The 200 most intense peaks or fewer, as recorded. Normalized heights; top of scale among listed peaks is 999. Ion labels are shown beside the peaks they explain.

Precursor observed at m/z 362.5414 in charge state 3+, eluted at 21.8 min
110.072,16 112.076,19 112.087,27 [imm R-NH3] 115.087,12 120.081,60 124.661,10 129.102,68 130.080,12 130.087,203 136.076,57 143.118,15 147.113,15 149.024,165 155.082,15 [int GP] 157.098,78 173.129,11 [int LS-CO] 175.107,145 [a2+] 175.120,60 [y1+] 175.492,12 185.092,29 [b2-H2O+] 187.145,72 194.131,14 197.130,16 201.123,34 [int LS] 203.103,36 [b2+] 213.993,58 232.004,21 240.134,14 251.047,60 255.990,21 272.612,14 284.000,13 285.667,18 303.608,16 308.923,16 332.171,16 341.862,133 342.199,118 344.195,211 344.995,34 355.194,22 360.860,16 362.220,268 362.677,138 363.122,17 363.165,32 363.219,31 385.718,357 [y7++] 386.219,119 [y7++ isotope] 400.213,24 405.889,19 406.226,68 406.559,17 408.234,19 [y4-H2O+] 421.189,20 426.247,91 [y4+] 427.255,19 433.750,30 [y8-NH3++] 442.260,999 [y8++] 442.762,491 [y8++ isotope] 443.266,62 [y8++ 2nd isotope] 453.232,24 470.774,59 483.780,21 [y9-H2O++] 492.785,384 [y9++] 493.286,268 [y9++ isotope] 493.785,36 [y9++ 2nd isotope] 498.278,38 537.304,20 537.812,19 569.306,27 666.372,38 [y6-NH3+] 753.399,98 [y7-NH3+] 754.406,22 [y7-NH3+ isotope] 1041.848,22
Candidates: {"TTLSTRGPPR": 0.99}
Mods: none; Chemical formula: C45H80N16O15; Mass error: +3.2 ppm; Precursor neutral mass: 1084.602 Da

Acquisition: The material is from Homo sapiens. The digesting enzyme was trypsin. These are HCD spectra.